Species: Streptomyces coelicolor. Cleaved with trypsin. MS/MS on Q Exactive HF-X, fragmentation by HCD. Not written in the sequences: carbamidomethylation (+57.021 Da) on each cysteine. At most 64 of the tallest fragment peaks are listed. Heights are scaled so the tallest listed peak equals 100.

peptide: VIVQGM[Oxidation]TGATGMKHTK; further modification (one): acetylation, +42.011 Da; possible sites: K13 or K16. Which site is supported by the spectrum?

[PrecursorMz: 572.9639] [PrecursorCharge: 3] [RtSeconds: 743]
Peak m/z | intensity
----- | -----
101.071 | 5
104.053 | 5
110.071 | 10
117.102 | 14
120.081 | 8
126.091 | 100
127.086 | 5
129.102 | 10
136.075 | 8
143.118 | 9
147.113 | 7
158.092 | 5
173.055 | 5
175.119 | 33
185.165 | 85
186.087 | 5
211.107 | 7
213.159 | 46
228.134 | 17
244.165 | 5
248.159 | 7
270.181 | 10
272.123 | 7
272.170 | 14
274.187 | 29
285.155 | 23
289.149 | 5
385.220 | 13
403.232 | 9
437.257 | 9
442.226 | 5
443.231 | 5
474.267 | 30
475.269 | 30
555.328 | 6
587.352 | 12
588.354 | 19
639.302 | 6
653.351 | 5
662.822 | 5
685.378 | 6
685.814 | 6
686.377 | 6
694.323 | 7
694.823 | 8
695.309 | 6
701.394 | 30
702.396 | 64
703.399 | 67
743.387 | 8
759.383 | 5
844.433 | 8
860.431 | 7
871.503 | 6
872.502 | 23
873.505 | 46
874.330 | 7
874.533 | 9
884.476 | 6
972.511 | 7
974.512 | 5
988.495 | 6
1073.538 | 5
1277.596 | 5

Site assignment: K13 (VIVQGM[Oxidation]TGATGMK[Acetyl]HTK). The modification must be on K13, not on K16, to fit y1 at 147.113, y2 at 248.159 and y3 at 385.220.

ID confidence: good
Runners-up: VIVQGMTGATGM[Oxidation]K[Acetyl]HTK (speculative)
Assigned peaks under the best match: 101.071 immonium Q; 104.053 immonium M; 110.071 immonium H; 126.091 immonium K(ac)-NH3; 129.102 y1-H2O; 143.118 immonium K(ac); 147.113 y1; 185.165 a2; 213.159 b2; 248.159 y2; 285.155 VQG internal; 385.220 y3; 555.328 y4; 639.302 y12^2+; 694.323 y13-H2O^2+; 694.823 y13-NH3^2+; 743.387 y6; 844.433 y7; 1073.538 y10; 1277.596 y12